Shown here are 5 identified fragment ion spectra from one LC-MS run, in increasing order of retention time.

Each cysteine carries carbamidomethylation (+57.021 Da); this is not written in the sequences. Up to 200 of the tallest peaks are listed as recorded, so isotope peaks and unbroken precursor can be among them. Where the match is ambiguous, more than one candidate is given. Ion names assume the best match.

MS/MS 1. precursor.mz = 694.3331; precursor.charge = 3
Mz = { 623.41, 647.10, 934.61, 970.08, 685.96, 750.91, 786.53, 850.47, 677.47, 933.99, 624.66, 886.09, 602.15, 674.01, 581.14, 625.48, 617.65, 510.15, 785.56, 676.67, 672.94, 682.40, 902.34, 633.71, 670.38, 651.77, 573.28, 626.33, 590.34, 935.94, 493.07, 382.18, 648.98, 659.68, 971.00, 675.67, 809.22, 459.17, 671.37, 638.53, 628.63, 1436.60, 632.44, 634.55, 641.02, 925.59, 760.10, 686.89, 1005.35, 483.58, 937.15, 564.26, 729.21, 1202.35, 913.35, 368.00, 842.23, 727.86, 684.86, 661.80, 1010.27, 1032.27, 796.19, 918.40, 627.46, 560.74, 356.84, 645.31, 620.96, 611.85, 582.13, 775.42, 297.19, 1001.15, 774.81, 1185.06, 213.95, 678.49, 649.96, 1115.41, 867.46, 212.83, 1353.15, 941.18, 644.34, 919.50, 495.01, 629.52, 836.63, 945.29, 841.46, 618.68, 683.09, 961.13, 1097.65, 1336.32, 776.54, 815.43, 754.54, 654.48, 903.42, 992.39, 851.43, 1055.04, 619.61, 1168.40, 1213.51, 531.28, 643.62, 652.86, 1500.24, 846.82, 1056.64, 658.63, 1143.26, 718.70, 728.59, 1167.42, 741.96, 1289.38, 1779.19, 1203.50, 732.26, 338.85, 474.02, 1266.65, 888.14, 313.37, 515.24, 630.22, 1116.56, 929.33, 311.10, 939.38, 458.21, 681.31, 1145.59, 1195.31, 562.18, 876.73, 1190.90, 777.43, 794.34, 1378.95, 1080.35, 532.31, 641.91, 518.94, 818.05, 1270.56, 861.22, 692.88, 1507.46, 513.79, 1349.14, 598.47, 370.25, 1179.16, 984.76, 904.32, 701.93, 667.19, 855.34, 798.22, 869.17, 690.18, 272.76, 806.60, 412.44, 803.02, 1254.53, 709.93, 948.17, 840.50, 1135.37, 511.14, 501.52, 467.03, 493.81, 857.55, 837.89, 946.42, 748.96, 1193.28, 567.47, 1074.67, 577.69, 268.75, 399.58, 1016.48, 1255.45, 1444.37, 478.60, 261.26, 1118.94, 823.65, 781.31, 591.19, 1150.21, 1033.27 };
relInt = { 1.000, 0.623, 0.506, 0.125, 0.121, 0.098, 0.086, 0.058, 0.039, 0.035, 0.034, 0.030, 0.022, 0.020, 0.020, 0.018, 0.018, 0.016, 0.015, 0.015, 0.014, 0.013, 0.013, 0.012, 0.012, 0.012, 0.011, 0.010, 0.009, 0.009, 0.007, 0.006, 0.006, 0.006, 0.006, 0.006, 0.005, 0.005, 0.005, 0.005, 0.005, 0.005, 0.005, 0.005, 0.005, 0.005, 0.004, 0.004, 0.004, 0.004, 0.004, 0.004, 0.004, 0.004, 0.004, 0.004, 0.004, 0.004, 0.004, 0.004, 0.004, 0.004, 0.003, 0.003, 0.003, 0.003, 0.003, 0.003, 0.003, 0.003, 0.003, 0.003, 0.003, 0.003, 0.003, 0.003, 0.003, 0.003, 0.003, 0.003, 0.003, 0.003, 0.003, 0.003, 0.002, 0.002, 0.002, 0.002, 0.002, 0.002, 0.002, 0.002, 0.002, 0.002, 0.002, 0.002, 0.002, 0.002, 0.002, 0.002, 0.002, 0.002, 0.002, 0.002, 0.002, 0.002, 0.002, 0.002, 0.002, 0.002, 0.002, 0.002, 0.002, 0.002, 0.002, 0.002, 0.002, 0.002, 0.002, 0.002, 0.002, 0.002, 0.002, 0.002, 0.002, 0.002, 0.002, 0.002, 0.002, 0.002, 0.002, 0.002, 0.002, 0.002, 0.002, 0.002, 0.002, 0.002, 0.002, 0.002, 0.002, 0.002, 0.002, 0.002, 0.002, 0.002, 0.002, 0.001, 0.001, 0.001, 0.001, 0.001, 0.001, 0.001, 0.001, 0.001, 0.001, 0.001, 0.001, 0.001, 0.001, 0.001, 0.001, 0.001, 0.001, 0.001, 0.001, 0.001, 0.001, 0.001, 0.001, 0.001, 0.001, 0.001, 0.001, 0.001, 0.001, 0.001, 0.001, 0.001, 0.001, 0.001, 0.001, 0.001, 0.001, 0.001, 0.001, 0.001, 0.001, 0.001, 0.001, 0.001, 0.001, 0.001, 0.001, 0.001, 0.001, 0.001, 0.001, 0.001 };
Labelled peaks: 677.47 y12++; 750.91 y13++; 786.53 y14++; 850.47 y15++; 886.09 y16++; 934.61 y17++; 623.41 y17+++; 970.08 y18++; 647.10 y18+++; 624.66 y11-H2O++
Ranked matches: {"AAAPAQAFSSNM(ox)GEAETRQK": "90%"}
Precursor error: +6.3 ppm
Protein match: Dihydrolipoamide acetyltransferase component of pyruvate dehydrogenase complex (C8U37_101219, A0A2T5IRD0)
Precursor neutral mass: 2079.977 Da

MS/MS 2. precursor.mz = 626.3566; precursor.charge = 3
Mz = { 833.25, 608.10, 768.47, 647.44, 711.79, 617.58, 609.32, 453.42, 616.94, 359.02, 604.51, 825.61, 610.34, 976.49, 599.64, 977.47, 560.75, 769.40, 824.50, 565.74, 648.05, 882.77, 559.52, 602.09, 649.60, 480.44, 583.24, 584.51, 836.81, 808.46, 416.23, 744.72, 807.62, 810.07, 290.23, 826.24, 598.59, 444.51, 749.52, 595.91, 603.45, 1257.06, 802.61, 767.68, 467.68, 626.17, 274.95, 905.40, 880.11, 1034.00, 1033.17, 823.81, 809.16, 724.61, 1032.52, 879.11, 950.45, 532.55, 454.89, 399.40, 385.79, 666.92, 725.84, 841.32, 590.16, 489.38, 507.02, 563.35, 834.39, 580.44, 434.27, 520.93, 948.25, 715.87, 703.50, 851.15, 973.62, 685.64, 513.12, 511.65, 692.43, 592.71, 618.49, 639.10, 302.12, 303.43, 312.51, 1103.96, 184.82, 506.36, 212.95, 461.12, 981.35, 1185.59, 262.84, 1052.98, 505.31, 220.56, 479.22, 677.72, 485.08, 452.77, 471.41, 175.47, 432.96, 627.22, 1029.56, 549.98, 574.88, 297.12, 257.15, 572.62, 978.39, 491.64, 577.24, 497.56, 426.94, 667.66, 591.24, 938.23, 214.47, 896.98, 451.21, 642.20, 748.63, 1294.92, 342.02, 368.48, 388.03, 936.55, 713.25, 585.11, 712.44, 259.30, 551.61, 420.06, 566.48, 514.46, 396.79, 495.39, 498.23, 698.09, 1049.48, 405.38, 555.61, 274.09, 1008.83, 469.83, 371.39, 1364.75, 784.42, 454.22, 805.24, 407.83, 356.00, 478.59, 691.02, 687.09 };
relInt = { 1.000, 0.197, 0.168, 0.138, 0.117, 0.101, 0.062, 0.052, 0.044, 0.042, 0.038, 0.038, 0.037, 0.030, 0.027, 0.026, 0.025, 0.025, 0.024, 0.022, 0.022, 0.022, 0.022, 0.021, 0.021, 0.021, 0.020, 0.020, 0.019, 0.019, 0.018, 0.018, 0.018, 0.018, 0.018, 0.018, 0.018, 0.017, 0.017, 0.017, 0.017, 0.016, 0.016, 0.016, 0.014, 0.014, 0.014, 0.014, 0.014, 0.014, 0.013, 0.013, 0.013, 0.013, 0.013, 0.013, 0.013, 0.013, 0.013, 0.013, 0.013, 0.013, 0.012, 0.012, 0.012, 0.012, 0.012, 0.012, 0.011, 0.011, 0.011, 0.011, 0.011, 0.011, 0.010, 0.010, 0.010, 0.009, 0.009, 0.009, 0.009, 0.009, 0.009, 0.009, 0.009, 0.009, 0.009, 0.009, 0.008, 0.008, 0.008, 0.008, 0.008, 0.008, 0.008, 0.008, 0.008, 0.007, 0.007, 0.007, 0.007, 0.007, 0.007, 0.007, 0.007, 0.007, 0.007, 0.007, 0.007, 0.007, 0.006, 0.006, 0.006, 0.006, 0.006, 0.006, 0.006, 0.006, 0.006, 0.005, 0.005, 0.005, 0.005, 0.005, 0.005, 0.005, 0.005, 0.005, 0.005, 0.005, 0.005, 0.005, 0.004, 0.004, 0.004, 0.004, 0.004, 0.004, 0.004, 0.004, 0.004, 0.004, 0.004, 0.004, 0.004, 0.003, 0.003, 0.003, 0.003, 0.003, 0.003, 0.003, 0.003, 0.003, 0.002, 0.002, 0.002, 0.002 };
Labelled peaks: 647.44 y11++; 711.79 y12++; 833.25 y14++; 882.77 y15++; 768.47 b7+ or y13++
Ranked matches: {"IVELEPSENRLILSHK": "90%"}
Precursor error: +3.3 ppm
Protein match: SSU ribosomal protein S1P (C8U37_10772, A0A2T5ILJ9)
Precursor neutral mass: 1876.048 Da

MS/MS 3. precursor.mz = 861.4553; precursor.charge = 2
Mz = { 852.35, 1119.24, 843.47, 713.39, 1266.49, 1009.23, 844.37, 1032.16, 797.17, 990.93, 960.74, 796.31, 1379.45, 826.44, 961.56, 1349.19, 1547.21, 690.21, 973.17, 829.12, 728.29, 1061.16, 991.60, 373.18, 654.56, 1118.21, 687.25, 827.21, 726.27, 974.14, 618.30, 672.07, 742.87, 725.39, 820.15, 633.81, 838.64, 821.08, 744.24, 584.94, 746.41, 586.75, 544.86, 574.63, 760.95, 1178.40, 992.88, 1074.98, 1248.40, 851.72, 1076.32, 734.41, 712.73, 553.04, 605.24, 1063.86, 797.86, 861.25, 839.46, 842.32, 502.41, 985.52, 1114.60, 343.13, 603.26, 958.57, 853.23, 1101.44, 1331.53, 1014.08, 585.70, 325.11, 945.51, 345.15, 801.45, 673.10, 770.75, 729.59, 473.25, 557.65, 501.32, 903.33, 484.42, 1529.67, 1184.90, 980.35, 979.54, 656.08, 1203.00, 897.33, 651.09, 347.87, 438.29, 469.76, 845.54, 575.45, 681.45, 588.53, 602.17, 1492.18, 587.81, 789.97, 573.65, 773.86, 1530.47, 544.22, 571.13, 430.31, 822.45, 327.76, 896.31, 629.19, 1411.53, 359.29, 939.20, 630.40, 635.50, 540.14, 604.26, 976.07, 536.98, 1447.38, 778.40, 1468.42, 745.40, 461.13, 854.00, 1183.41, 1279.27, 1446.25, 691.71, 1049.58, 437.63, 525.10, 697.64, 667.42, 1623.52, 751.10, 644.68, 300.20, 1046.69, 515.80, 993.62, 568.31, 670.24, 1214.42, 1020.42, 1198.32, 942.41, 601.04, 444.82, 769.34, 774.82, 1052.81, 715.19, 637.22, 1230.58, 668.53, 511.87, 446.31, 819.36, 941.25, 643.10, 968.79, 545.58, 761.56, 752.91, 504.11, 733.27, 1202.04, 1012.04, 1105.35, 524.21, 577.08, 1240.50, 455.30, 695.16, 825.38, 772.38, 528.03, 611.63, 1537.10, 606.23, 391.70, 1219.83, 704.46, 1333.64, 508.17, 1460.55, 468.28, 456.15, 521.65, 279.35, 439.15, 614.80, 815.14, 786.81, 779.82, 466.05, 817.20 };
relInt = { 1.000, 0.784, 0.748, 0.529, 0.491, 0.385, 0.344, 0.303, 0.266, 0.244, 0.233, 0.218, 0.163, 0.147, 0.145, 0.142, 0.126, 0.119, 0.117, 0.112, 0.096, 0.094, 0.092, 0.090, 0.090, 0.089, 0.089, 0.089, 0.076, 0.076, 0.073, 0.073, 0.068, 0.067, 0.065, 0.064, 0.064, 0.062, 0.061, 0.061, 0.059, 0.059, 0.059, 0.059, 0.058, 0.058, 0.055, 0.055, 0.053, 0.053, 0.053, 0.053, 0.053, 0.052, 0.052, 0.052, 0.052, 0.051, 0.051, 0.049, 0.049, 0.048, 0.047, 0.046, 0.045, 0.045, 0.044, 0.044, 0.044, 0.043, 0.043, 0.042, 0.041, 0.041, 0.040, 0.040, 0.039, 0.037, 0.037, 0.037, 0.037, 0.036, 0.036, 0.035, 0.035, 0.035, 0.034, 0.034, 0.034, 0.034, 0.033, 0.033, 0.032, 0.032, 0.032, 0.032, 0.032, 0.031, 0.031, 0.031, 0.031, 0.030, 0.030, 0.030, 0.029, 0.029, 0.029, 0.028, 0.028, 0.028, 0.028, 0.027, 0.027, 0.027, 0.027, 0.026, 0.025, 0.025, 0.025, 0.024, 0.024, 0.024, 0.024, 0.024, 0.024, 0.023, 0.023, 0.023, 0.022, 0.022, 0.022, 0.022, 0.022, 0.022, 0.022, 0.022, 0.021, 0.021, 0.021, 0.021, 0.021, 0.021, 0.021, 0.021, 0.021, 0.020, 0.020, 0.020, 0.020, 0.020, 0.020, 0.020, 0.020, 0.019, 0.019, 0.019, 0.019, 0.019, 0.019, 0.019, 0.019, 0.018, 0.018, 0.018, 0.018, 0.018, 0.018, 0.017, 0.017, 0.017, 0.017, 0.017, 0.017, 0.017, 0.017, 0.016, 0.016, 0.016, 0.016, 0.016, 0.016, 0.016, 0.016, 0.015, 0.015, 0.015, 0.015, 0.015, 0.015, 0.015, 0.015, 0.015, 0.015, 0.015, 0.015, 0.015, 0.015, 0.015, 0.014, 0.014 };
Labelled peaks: 373.18 y3+; 713.39 y6+; 1032.16 y9+; 1119.24 y10+; 1266.49 y11+; 1379.45 y12+; 797.17 y14++; 343.13 b3+; 603.26 b5+; 690.21 b6+; 1009.23 b9+; 1349.19 b12+; 842.32 y7-H2O+; 1101.44 y10-H2O+; 1248.40 y11-H2O+; 744.24 b7-NH3+; 1331.53 b12-H2O+; 1529.67 b14-H2O+; 852.35 parent-H2O++; 745.40 b7-NH3+ 13C
Ranked matches: {"QTLLFSATM(ox)PNEVVR": "99%"}
Precursor error: +8.3 ppm
Protein match: ATP-dependent RNA helicase DbpA (dbpA, A0A2T5IB93)
Precursor neutral mass: 1720.896 Da

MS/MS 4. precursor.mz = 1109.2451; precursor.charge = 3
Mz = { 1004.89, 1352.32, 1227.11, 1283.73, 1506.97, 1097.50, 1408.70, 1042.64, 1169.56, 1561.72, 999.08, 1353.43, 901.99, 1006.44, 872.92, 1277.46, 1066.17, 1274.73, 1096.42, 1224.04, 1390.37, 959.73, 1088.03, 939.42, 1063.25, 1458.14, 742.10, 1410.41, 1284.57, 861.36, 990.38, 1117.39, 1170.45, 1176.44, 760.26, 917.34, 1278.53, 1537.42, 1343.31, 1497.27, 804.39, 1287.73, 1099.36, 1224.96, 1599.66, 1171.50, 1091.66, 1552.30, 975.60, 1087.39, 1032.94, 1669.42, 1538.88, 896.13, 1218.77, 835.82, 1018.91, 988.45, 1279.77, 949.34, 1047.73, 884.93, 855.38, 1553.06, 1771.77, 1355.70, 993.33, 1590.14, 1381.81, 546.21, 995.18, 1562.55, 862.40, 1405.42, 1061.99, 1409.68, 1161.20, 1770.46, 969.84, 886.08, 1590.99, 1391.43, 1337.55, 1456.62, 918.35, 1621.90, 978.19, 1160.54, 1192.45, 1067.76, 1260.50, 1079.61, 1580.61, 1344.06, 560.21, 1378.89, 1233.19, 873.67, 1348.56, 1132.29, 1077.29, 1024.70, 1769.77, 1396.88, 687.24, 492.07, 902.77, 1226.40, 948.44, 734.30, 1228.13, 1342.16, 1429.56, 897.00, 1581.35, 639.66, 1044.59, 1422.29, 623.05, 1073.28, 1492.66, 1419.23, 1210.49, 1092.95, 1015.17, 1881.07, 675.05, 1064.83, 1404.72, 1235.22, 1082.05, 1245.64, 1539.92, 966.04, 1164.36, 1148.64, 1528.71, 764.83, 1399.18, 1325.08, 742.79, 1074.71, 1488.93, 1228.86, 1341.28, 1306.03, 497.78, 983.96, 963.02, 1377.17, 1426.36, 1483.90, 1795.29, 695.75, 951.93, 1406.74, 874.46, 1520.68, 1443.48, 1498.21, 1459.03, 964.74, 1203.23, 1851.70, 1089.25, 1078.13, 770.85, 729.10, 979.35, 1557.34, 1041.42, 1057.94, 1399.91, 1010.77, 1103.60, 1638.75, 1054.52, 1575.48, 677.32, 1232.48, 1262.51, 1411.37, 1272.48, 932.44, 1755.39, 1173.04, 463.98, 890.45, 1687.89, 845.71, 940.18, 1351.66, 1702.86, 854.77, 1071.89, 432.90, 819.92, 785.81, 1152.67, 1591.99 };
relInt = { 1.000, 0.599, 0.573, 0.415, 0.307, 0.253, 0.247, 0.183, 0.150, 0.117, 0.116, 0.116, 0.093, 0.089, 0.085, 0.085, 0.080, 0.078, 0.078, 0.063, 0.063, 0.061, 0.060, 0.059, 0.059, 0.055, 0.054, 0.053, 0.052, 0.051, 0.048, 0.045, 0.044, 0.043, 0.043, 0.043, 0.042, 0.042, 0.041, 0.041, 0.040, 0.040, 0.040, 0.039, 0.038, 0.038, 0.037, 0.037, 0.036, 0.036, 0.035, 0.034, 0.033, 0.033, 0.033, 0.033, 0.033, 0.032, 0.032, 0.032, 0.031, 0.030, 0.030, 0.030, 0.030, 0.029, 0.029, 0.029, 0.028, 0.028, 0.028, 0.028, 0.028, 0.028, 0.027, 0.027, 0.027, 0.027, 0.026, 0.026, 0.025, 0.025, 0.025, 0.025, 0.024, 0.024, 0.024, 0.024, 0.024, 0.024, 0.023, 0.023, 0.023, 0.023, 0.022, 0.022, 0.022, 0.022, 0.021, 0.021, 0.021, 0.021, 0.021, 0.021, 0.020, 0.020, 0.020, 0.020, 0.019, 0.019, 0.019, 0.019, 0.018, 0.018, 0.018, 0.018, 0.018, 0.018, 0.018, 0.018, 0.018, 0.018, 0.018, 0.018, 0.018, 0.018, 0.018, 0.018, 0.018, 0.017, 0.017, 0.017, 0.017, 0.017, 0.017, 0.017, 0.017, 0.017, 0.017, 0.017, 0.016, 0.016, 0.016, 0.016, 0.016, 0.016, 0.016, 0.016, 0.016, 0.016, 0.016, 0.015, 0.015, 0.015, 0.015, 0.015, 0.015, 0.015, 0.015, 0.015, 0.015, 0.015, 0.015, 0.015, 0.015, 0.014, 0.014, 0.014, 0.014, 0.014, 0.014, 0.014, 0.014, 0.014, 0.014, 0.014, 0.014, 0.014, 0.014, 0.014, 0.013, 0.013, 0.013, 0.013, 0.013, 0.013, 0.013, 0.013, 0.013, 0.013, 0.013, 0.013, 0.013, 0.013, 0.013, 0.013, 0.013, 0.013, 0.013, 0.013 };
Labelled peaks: 546.21 y5+; 861.36 y8+; 1176.44 y11+; 1277.46 y12+; 1769.77 y16+; 1006.44 y18++; 1169.56 y21++; 1227.11 y22++; 1283.73 y23++; 1352.32 y24++; 901.99 y24+++; 1408.70 y25++; 1506.97 y27++; 1004.89 y27+++; 1042.64 y28+++; 988.45 b9+; 1233.19 b22++; 1497.27 b27++; 1561.72 b28++; 1066.17 y29+++ or b19-H2O++; 862.40 y8+ 13C; 1278.53 y12+ 13C
Ranked matches: {"EALPVLHIDEPTLQMTFLTNNSPFAGREGK": "99%"}
Precursor error: +9.7 ppm
Protein match: Large ribosomal subunit assembly factor BipA (bipA, A0A2T5IRC9)
Precursor neutral mass: 3324.713 Da

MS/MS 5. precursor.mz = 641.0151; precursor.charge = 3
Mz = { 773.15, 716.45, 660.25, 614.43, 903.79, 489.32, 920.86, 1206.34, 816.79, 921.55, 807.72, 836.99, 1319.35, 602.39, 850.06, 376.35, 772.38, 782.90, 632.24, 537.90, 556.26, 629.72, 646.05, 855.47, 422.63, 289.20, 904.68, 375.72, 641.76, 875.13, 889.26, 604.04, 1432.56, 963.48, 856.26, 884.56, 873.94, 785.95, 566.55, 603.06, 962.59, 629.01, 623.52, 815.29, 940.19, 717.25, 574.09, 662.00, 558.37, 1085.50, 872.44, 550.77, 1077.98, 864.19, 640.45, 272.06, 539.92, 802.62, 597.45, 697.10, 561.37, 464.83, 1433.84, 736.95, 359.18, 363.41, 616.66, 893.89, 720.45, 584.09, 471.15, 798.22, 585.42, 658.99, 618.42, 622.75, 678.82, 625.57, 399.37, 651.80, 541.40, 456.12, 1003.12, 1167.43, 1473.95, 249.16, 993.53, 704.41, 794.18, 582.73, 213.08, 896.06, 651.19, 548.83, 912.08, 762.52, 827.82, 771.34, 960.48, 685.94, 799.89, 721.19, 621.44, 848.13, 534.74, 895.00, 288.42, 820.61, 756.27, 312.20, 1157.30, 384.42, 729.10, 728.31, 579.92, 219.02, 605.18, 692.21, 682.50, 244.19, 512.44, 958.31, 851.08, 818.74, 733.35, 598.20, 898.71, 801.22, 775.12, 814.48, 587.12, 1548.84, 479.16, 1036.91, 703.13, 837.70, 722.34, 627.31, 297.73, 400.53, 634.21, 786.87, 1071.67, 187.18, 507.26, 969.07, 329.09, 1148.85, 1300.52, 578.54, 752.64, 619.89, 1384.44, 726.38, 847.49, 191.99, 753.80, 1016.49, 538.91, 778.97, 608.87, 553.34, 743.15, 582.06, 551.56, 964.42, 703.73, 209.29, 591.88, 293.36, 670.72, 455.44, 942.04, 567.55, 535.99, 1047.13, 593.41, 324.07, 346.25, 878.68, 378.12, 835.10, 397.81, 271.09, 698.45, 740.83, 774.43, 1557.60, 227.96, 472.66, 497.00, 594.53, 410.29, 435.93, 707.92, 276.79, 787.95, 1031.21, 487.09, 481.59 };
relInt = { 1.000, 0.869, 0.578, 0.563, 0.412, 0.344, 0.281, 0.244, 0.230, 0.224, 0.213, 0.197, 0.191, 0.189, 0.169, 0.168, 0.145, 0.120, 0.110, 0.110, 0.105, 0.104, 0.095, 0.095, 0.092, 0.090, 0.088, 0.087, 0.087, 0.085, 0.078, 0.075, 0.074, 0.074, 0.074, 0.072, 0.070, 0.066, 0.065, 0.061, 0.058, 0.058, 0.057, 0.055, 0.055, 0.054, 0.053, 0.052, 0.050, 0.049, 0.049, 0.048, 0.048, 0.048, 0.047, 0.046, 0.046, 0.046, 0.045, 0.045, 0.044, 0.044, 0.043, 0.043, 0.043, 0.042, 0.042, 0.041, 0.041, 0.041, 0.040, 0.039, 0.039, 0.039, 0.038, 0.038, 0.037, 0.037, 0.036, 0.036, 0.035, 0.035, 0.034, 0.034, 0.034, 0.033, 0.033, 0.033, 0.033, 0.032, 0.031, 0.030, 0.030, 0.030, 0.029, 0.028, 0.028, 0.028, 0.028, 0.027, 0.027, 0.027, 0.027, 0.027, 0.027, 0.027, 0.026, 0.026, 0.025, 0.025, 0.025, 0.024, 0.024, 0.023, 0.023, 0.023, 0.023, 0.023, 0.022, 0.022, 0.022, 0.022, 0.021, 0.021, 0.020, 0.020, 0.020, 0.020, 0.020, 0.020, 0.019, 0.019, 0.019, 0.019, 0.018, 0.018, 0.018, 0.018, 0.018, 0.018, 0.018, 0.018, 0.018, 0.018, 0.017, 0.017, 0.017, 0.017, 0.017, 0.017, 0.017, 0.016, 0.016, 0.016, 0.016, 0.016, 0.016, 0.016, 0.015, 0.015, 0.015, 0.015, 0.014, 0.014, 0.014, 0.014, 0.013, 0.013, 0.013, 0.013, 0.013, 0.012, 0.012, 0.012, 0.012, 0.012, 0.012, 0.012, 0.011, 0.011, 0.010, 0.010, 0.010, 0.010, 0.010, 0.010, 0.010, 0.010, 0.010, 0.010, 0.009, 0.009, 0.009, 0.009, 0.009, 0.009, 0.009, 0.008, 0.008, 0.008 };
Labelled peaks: 289.20 y2+; 376.35 y3+; 489.32 y4+; 602.39 y5+; 422.63 y7++; 958.31 y8+; 836.99 y14++; 963.48 b8+; 1206.34 b10+; 1319.35 b11+; 660.25 b11++; 1432.56 b12+; 716.45 b12++; 773.15 b13++; 816.79 b14++; 632.24 y11-H2O++; 807.72 b14-H2O++; 964.42 b8+ 13C
Ranked matches: {"(pyro)-QHIYDPLIDQLLLSNR": "99%"}
Precursor error: +6.7 ppm
Protein match: Glutamate--tRNA ligase (gltX, A0A2T5IJI4)
Precursor neutral mass: 1920.023 Da

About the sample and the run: The origin of the sample is Trichococcus patagoniensis. enzyme=trypsin. The measurements used LTQ Orbitrap as the mass spectrometer and CID for fragmentation. Fragment m/z values are accurate only to about 0.5.